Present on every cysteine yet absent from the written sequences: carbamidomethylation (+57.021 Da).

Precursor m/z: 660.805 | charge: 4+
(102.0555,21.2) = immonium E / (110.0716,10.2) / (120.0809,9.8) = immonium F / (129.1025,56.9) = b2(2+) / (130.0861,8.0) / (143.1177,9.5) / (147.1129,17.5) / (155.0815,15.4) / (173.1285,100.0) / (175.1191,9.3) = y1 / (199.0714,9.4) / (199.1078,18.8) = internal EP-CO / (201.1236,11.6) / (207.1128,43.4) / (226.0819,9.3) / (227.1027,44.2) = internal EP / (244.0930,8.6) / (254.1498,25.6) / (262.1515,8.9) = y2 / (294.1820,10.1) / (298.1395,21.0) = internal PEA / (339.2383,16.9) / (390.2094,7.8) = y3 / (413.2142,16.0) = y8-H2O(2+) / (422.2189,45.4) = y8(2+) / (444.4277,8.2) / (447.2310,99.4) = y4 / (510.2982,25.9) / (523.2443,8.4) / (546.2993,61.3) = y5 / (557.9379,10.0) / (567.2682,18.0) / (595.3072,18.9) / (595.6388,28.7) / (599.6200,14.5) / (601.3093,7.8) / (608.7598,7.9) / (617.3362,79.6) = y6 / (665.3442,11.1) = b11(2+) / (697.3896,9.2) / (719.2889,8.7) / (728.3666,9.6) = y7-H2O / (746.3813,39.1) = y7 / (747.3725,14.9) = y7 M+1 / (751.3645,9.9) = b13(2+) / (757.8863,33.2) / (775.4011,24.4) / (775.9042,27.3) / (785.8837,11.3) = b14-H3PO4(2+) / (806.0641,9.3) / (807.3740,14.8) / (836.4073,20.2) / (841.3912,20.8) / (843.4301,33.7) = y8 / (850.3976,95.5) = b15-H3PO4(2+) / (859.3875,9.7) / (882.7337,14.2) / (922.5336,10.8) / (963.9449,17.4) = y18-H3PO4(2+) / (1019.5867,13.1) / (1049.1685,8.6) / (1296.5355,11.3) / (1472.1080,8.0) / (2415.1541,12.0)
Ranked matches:
* KKFPDRLAEDEGDS[Phospho]EPEAVGQSR (near certain)
Formula: C107H171N32O44P
Theoretical neutral mass: 2639.1865 Da
Backbone bonds with an ion: 11 of 22
Protein: Tyrosine-protein kinase BAZ1B (BAZ1B, Q9UIG0)
Position in protein: 1455-1477
Organism: Homo sapiens
Measured neutral mass: 2639.191 Da

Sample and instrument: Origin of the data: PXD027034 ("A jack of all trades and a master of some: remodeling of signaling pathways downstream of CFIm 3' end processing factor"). The sample originates from Homo sapiens. Conditions of this sample: material: cultured cells (cell line). Instrument | Q Exactive HF.